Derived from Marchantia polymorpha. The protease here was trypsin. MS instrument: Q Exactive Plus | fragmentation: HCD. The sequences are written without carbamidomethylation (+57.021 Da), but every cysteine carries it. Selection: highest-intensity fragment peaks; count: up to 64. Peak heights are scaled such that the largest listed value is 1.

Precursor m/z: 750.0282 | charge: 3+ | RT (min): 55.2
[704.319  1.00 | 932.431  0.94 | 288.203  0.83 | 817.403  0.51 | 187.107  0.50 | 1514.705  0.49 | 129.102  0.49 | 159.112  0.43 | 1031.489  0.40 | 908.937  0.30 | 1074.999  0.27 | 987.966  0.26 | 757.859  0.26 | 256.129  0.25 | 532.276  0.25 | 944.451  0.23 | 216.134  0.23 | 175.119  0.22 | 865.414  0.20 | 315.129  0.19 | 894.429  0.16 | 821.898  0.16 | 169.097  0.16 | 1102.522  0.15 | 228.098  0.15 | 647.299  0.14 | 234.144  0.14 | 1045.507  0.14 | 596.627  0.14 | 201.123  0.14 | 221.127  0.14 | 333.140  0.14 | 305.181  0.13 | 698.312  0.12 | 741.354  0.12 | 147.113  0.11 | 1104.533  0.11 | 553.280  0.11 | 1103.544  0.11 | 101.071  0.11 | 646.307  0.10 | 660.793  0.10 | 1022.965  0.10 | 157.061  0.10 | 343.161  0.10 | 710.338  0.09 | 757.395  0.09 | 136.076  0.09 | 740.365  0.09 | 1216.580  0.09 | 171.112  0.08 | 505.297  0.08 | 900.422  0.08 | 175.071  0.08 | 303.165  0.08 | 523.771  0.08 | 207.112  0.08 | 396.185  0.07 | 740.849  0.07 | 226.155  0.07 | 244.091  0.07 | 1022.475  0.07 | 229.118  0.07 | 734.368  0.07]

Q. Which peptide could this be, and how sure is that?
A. VSSSASSKPSNNGLDIGDEDLR (confident)

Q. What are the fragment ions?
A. int(SS-H2O) at 157.061 | a2 at 159.112 | b2-H2O at 169.097 | int(GL) at 171.112 | int(SS) at 175.071 | y1 at 175.119 | b2 at 187.107 | int(LD-CO) at 201.123 | int(SK) at 216.134 | int(KP) at 226.155 | int(LD) at 229.118 | b3-H2O at 256.129 | y2 at 288.203 | int(SSK) at 303.165 | int(SSSA) at 333.140 | b4-H2O at 343.161 | y4 at 532.276 | y5 at 647.299 | y6 at 704.319 | b8 at 734.368 | y14++ at 757.859 | y7 at 817.403 | y15++ at 821.898 | y16++ at 865.414 | y17-NH3++ at 900.422 | y17++ at 908.937 | y8 at 932.431 | y18++ at 944.451 | y19++ at 987.966 | y20-H2O++ at 1022.475 | y20-NH3++ at 1022.965 | y20++ at 1031.489 | y9 at 1045.507 | y21++ at 1074.999 | y11 at 1216.580 | y14 at 1514.705